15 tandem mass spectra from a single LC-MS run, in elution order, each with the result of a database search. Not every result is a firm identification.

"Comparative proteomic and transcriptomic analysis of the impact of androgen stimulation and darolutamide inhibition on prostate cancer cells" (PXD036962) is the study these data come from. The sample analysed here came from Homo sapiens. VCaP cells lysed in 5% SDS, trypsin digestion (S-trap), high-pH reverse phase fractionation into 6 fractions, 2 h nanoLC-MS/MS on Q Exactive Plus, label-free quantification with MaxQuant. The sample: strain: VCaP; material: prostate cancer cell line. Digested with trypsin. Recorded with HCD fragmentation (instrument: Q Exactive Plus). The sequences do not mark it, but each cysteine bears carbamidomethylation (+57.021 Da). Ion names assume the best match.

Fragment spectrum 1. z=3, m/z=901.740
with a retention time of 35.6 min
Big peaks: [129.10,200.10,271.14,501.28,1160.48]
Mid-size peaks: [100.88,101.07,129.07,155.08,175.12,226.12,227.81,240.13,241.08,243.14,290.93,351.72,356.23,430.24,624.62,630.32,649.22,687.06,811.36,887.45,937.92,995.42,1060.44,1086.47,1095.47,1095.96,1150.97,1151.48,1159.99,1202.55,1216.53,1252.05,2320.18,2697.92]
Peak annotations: {"b3": 200.10, "b4": 271.14, "y20++ M+1": 1160.48, "y5": 501.28, "y6": 630.32, "b2": 129.07, "y4": 430.24, "y20++": 1159.99, "y20-NH3++": 1151.48, "y19++": 1095.47, "y21++": 1216.53, "y17++": 995.42, "a4": 243.14, "y22++": 1252.05, "y8": 887.45, "y16++": 937.92, "a2": 101.07, "y11": 1202.55, "y20-H2O++": 1150.97, "y19-H2O++": 1086.47, "y1": 175.12}
Suggested sequence: GAAAIEAEDREEEEGEEEKEAPTGR isolated at M+1, high

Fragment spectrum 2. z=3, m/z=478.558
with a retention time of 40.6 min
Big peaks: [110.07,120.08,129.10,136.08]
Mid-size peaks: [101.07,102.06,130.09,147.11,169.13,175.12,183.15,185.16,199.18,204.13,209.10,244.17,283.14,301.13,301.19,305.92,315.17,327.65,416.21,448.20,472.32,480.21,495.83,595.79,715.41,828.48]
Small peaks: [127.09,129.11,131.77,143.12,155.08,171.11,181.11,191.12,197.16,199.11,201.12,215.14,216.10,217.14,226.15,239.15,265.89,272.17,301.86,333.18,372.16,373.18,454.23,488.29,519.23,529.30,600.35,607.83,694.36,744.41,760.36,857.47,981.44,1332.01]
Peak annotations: {"imm(F)": 120.08, "y1-H2O": 129.10, "imm(H)": 110.07, "imm(Y)": 136.08, "y1": 147.11, "y2": 204.13, "y1-NH3": 130.09, "b3": 448.20, "y4-CH4SO": 416.21, "y4": 480.21, "y3-H2O": 315.17, "a2": 283.14, "imm(E)": 102.06, "y5-CH4SO": 529.30, "y3": 333.18, "y6": 694.36, "b4": 519.23}
Suggested sequence: FYHAYGTLM(+15.99)EGK isolated at M+1, high

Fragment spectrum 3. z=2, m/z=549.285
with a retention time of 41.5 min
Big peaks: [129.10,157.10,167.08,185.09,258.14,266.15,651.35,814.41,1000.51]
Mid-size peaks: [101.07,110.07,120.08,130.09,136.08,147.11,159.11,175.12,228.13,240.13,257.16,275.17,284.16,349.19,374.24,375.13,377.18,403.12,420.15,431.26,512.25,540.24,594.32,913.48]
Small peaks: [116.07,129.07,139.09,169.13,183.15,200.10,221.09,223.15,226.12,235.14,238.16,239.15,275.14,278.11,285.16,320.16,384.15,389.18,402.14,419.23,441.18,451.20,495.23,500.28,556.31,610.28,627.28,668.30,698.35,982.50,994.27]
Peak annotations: {"b2": 185.09, "b2-H2O": 167.08, "y7": 814.41, "y1-H2O": 129.10, "a2": 157.10, "y9": 1000.51, "y6": 651.35, "b3-H2O": 266.15, "y2-NH3": 258.14, "imm(Y)": 136.08, "y4": 431.26, "y8": 913.48, "y2": 275.17, "y2-H2O": 257.16, "y1": 147.11, "y1-NH3": 130.09, "b3": 284.16, "y5": 594.32, "imm(Q)": 101.07, "y3": 374.24, "GYGV internal": 377.18, "VQ internal": 228.13, "YGYG internal": 441.18, "GVQ internal": 285.16, "GYG internal": 278.11, "YG internal": 221.09, "VYG internal": 320.16, "YGY internal": 384.15, "y9-H2O": 982.50}
Suggested sequence: PSVYGYGVQK, high

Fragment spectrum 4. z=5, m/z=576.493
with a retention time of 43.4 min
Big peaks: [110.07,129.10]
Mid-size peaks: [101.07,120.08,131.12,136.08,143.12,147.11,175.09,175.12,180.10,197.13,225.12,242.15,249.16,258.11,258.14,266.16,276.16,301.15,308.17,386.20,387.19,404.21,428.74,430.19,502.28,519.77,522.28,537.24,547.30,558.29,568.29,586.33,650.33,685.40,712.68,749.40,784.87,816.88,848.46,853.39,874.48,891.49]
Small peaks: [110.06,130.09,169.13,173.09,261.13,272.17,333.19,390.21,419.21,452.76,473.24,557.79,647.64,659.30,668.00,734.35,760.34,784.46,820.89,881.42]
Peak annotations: {"imm(H)": 110.07, "y6": 749.40, "y6-CH4SO": 685.40, "imm(Q)": 101.07, "imm(Y)": 136.08, "ALSD internal": 387.19, "y5": 650.33, "b2": 242.15, "y5-CH4SO": 586.33, "y1": 175.12, "y14++": 816.88, "PVYHA internal": 568.29, "GLH internal": 308.17, "y7": 848.46, "y4": 537.24, "y14-CH4SO++": 784.87, "b2-NH3": 225.12, "y4-CH4SO": 473.24, "y3": 390.21, "y7-CH4SO": 784.46, "y11++": 659.30}
Suggested sequence: LQGLHKPVYHALSDCGDHVVIM(+15.99)NTR isolated at M+2, fairly high

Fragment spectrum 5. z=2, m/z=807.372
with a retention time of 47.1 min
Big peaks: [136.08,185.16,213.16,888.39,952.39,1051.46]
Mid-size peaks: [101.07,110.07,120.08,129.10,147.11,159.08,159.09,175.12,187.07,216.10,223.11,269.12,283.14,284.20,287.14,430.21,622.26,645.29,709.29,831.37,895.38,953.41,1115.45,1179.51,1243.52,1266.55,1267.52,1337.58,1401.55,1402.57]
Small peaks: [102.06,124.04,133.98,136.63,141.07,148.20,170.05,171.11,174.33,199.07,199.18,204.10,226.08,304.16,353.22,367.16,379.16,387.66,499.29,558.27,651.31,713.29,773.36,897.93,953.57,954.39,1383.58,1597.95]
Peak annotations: {"a2": 185.16, "imm(Y)": 136.08, "b2": 213.16, "y8-CH4SO": 888.39, "y9-CH4SO": 1051.46, "y8": 952.39, "y6": 709.29, "y9": 1115.45, "y6-CH4SO": 645.29, "imm(Q)": 101.07, "y12-CH4SO": 1337.58, "b3": 284.20, "y7-CH4SO": 831.37, "y5": 622.26, "SQ internal": 216.10, "y11-CH4SO": 1266.55, "y1": 175.12, "AS internal": 159.08, "y10-CH4SO": 1179.51, "imm(W)": 159.09, "y10": 1243.52, "y2-NH3": 287.14, "y7": 895.38, "imm(E)": 102.06, "SQY internal": 379.16, "y2": 304.16, "y5-CH4SO": 558.27, "y12-H2O": 1383.58, "VA internal": 171.11, "b5": 499.29, "AS-H2O internal": 141.07, "b4-H2O": 353.22}
Suggested sequence: LVASQYGWSGNM(+15.99)ER, high

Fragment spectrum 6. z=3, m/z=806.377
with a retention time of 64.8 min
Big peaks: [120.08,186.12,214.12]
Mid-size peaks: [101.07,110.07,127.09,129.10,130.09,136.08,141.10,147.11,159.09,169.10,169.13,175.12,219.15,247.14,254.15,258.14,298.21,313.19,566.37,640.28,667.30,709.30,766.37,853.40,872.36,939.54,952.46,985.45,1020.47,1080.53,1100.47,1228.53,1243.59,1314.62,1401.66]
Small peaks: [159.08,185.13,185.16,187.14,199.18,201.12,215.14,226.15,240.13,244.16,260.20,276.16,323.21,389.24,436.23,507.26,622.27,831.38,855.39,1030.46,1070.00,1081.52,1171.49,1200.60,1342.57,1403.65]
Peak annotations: {"a2": 186.12, "b2": 214.12, "imm(F)": 120.08, "VF-CO internal": 219.15, "y7": 853.40, "imm(H)": 110.07, "b3": 313.19, "y5": 667.30, "VF internal": 247.14, "imm(Y)": 136.08, "y1": 175.12, "y12": 1401.66, "y8": 952.46, "y6": 766.37, "y9": 1080.53, "y10": 1243.59, "imm(Q)": 101.07, "y11": 1314.62, "y4": 507.26, "y3": 436.23, "SA internal": 159.08}
Suggested sequence: NVVFVDM(+15.99)GHSAYQVSVCAFNR isolated at M+1, high

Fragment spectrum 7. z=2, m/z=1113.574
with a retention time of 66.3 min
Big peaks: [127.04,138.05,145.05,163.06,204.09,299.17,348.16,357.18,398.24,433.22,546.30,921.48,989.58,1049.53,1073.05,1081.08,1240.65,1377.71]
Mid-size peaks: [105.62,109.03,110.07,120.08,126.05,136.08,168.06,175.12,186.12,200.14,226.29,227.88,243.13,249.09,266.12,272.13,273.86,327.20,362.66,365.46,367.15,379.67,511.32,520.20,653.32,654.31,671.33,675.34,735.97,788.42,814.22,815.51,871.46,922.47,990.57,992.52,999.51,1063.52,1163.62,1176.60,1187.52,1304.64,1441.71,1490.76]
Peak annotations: {"y11-CH4SO": 1240.65, "b3": 357.18, "b9": 1049.53, "y4": 433.22, "y5": 546.30, "b8": 921.48, "y8-CH4SO": 871.46, "y7": 788.42, "y6": 675.34, "y11": 1304.64, "y1": 175.12, "imm(H)": 110.07, "y10": 1176.60, "y12": 1441.71, "y9": 1063.52, "b2": 243.13, "b6": 671.33, "b6-NH3": 654.31, "b6-H2O": 653.32, "y2-NH3": 272.13}
Suggested sequence: IENLSNLHQLQM(+15.99)LELGSNR isolated at M+1, high

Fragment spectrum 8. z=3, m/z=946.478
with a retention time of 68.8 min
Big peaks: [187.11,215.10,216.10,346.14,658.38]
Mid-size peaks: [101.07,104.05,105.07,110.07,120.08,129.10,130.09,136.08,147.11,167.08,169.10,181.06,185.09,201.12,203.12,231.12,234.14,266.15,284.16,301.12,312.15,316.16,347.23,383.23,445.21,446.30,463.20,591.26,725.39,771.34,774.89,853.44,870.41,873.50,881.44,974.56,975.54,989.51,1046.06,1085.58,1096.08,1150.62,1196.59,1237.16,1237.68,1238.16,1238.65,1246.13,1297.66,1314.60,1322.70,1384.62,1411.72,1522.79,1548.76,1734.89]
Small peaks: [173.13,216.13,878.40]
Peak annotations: {"b2": 215.10, "a2": 187.11, "y6": 658.38, "b3": 346.14, "imm(Y)": 136.08, "y1-H2O": 129.10, "imm(M)": 104.05, "y2": 234.14, "y1": 147.11, "y9": 974.56, "imm(H)": 110.07, "y8": 873.50, "imm(Q)": 101.07, "PDV internal": 312.15, "y4": 446.30, "y12": 1322.70, "y14": 1522.79, "VM-CO internal": 203.12, "y3": 347.23, "SL internal": 201.12, "y1-NH3": 130.09, "VM internal": 231.12, "b11": 1314.60, "b12-NH3": 1384.62, "y10-NH3": 1085.58, "b4": 445.21, "y2-H2O": 216.13, "SL-CO internal": 173.13}
Suggested sequence: DVMVENYNHLVSLGYQTSKPDVLSK isolated at M+1, high

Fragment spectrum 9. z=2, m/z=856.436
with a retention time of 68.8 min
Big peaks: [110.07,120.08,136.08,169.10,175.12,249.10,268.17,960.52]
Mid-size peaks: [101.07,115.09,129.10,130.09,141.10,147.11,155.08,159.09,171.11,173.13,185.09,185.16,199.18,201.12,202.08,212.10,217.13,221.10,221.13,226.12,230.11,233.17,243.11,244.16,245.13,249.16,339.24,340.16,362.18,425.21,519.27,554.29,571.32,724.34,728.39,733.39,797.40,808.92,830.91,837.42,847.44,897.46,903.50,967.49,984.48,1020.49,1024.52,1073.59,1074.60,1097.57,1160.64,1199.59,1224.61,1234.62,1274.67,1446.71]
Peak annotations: {"imm(F)": 120.08, "y10-CH4SO": 960.52, "y1": 175.12, "y10": 1024.52, "imm(Q)": 101.07, "y12-CH4SO": 1160.64, "y7": 797.40, "parent-NH3++": 847.44, "a2": 217.13, "y9": 967.49, "b2": 245.13, "b9-NH3": 897.46}
Suggested sequence: FPQNSIGAVGSAM(+15.99)FLR isolated at M+1, low

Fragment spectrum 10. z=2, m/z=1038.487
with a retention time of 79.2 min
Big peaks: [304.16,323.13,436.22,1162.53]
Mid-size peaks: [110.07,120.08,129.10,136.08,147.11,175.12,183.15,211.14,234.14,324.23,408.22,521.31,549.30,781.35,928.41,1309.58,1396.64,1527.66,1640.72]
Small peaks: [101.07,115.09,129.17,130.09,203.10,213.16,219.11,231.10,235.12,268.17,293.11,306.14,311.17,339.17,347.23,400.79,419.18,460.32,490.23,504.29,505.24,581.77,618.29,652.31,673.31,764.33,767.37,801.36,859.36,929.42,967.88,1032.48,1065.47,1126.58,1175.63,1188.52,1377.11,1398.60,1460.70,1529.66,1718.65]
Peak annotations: {"y9": 1162.53, "b4": 323.13, "y2": 304.16, "b5": 436.22, "y12": 1527.66, "a5": 408.22, "y11": 1396.64, "imm(F)": 120.08, "PI-CO internal": 183.15, "y1": 175.12, "b6": 549.30, "PI internal": 211.14, "y6": 781.35, "y10": 1309.58, "y13": 1640.72, "PII internal": 324.23, "y7": 928.41, "a6": 521.31, "imm(Y)": 136.08, "imm(H)": 110.07, "y9++": 581.77, "y8": 1065.47, "y5": 618.29, "PH internal": 235.12, "b8": 767.37, "y12++": 764.33, "y4": 490.23, "y3": 419.18, "PHFYQ internal": 673.31, "imm(Q)": 101.07}
Suggested sequence: N(-17.03)GAPIIMSFPHFYQADER, medium

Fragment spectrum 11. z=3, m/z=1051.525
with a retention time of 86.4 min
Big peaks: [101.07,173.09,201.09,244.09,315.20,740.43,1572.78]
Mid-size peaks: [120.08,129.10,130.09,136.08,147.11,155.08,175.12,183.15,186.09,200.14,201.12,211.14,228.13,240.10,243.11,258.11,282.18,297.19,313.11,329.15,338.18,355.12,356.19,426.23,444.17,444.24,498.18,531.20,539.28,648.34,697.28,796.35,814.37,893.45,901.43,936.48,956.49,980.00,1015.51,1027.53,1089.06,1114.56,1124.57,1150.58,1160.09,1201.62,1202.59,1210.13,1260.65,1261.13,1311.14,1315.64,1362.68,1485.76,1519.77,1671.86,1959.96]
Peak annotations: {"y7": 740.43, "y3": 315.20, "y16": 1572.78, "b2": 201.09, "QD internal": 244.09, "a2": 173.09, "imm(Q)": 101.07, "y24++": 1160.09, "y1-H2O": 129.10, "y15": 1485.76, "imm(F)": 120.08, "y13": 1315.64, "y4-H2O": 426.23, "y1": 147.11, "b4": 444.17, "b3": 329.15, "y17": 1671.86, "y9": 956.49, "y12": 1201.62, "y4": 444.24, "y11": 1114.56, "y22++": 1089.06, "EQ-H2O internal": 240.10, "y10": 1027.53, "y21++": 1015.51, "y23++": 1124.57, "y3-H2O": 297.19, "y20++": 980.00, "y2-NH3": 201.12, "EQ internal": 258.11, "LN internal": 228.13, "b8-H2O": 814.37, "y1-NH3": 130.09, "b5": 531.20, "y19++": 936.48, "y2-H2O": 200.14}
Suggested sequence: AEQDSTTVAAFASSLVSGLNSSASEPAKEPAK isolated at M+2, high

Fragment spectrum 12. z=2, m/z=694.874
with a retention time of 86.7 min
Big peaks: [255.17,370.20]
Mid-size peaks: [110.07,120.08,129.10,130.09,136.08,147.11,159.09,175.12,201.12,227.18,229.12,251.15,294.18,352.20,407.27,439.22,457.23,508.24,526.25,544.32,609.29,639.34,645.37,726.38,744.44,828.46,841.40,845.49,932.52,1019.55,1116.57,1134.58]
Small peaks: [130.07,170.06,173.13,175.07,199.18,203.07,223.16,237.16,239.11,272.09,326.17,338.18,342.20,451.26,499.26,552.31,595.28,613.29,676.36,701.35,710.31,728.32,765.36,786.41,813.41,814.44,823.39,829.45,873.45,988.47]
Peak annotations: {"b2": 255.17, "b3": 370.20, "imm(F)": 120.08, "y5": 645.37, "y9": 1019.55, "y10": 1134.58, "y8": 932.52, "y2": 294.18, "y1": 147.11, "y4": 544.32, "y1-H2O": 129.10, "LD internal": 229.12, "a2": 227.18, "y7": 845.49, "y6": 744.44, "THL internal": 352.20, "imm(H)": 110.07, "y3": 407.27, "b4-H2O": 439.22, "HL internal": 251.15, "y7-NH3": 828.46, "y1-NH3": 130.09, "b4": 457.23, "b5-H2O": 526.25, "TV internal": 201.12, "y10-H2O": 1116.57, "TH internal": 239.11, "DS internal": 203.07, "SS internal": 175.07, "b2-H2O": 237.16, "THLF internal": 499.26, "VTH internal": 338.18, "TV-CO internal": 173.13, "VTHL internal": 451.26, "HL-CO internal": 223.16, "a3": 342.20}
Suggested sequence: (+27.99)-LLDSSTVTHLFK, fairly high

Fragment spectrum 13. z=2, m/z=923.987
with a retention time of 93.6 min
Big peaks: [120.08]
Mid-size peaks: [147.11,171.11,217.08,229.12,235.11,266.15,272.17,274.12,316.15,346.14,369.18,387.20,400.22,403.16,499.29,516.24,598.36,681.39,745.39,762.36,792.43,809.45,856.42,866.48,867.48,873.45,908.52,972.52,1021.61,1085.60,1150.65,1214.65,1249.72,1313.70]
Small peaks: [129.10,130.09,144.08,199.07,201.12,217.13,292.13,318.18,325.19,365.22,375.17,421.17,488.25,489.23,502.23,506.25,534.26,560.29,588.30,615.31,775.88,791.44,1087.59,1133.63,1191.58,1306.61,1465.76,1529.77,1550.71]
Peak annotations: {"imm(F)": 120.08, "y11-CH4SO": 1150.65, "y9-CH4SO": 908.52, "y10-CH4SO": 1021.61, "y11": 1214.65, "y5": 499.29, "y9": 972.52, "y4": 400.22, "y8-CH4SO": 809.45, "y8": 873.45, "y12-CH4SO": 1249.72, "y7-CH4SO": 681.39, "y6": 598.36, "SE internal": 217.08, "b2": 171.11, "y10": 1085.60, "y8-NH3": 856.42, "y12": 1313.70, "y7": 745.39, "SEV internal": 316.15, "y1": 147.11, "b5-H2O": 516.24, "FS internal": 235.11, "EV internal": 229.12, "GFS-H2O internal": 274.12, "b7": 762.36, "b5": 534.26, "b3": 318.18, "y1-NH3": 130.09, "VQM(+15.99) internal": 375.17, "b6-H2O": 615.31, "GFS internal": 292.13, "y1-H2O": 129.10, "GFSE internal": 421.17, "SE-H2O internal": 199.07, "LVQM(+15.99) internal": 488.25, "EV-CO internal": 201.12}
Suggested sequence: LGFSEVELVQM(+15.99)VVD(-18.01)GVK, fairly high

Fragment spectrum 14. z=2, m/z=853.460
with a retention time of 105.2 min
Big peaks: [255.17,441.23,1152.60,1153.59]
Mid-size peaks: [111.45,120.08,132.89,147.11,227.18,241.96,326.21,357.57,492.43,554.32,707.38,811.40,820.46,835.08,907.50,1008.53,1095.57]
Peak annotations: {"b2": 255.17, "y11": 1152.60, "b4": 441.23, "b3": 326.21, "y10": 1095.57, "y7": 820.46, "y6": 707.38, "y9": 1008.53, "imm(F)": 120.08, "b5": 554.32, "y8": 907.50, "a2": 227.18}
Suggested sequence: (+27.99)-LIADLGSTSITNLGFR, fairly high

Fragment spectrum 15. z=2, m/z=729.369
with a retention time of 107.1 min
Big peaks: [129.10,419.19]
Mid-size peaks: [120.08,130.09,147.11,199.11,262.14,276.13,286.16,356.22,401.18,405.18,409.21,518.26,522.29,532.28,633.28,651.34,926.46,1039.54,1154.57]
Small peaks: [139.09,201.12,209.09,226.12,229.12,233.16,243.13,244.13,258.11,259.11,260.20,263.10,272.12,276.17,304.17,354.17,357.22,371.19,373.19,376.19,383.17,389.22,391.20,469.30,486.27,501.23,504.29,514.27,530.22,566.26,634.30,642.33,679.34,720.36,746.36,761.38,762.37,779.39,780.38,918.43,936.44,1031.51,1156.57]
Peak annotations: {"y1-H2O": 129.10, "b3": 419.19, "b2-H2O": 286.16, "y3": 409.21, "y7": 926.46, "y2": 262.14, "b3-H2O": 401.18, "y9": 1154.57, "y1": 147.11, "imm(F)": 120.08, "y4": 522.29, "b4": 532.28, "y1-NH3": 130.09, "y8": 1039.54, "FQE internal": 405.18, "y5": 651.34, "FQ internal": 276.13, "IFQE internal": 518.26, "y6": 779.39, "y6-NH3": 762.37, "y4-H2O": 504.29, "EI internal": 243.13, "QE internal": 258.11, "y2-H2O": 244.13, "b2": 304.17, "a3": 391.20, "parent-H2O++": 720.36, "a2": 276.17, "b7-H2O": 918.43, "QEI internal": 371.19, "y6-H2O": 761.38, "b4-H2O": 514.27, "y5-NH3": 634.30, "DI-CO internal": 201.12, "b7": 936.44, "b5": 679.34, "DI internal": 229.12, "IFQ internal": 389.22, "DIF internal": 376.19, "FD internal": 263.10}
Suggested sequence: (+27.99)-FKDIFQEIFDK, fairly high